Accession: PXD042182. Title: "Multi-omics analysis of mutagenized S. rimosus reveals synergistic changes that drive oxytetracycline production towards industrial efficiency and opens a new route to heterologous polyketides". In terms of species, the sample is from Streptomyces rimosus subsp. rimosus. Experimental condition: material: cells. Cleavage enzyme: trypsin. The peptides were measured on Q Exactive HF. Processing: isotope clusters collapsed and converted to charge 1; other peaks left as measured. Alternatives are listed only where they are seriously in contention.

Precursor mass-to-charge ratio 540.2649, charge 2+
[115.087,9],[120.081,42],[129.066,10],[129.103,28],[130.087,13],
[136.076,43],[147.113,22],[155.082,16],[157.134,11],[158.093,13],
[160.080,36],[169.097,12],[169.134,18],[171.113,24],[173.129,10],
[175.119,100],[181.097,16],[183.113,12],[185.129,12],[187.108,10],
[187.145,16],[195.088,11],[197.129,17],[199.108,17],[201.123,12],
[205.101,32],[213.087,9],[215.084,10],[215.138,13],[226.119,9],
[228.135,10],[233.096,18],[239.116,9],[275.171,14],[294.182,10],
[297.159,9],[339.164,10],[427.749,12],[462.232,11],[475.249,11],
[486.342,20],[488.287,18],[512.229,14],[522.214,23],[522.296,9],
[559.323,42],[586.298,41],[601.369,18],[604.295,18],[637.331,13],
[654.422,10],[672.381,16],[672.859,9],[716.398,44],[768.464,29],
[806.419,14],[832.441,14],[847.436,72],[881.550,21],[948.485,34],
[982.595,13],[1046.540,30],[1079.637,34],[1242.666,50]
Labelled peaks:
- y1+ +R, 175.119
- y4+ +VVL, 486.342
- y5+ +D, 601.369
- y6+ +D, 716.398
- y7+ +M, 847.436
- y8+ +T, 948.485
- b2+ +MT, 233.096
- y1-NH3+, 158.093
- b2-H2O+, 215.084
- a2+, 205.101
Sequence: MTMDDVVLR [high]
Precursor mass error: +0.1 ppm
Share of listed intensity explained: 27%
Bonds covered: 6 of 8
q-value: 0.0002
Residues the ladder does not order: V6-L8